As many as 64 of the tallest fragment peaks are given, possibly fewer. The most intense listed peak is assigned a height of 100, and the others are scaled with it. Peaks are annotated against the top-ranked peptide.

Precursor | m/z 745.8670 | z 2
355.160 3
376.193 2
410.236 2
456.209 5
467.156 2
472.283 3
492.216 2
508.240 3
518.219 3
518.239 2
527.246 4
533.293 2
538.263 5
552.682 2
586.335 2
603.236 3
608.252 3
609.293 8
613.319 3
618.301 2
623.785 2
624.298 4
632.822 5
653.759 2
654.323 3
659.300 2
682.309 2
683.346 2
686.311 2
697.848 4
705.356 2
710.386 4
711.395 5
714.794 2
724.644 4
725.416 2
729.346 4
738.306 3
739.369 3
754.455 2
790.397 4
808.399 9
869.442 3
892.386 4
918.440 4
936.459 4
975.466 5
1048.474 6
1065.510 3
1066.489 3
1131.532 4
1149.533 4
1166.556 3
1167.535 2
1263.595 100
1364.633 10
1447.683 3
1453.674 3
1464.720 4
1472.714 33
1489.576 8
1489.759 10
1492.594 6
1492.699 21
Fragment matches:
456.209	internal PTEQ
527.246	internal PTEQA
538.263	y4
609.293	y5
623.785	y11-NH3 2+
683.346	b6
790.397	y7-H2O
808.399	y7
918.440	y8-H2O
936.459	y8
1048.474	y9-NH3
1065.510	y9
1149.533	y10-NH3
1166.556	y10
1263.595	y11
Candidate: QVPTEQAQAYAER - 99%
Modified residues: none
Molecular formula: C63H99N19O23
Precursor mass error: +2.2 ppm
Share of listed intensity explained: 43%
Bond coverage: 7 of 12
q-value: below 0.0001
Taxon: Homo sapiens
Observed mass: 1489.719 Da

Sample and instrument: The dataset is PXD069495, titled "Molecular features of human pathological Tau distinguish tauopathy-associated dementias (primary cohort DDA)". The sample was taken from Homo sapiens. Sample conditions: material: cerebral cortex; clinical group: chronic traumatic encephalopathy; extract: sarkosyl-insoluble fraction. Proteins were subjected to digestion with trypsin. Data were collected on timsTOF Pro.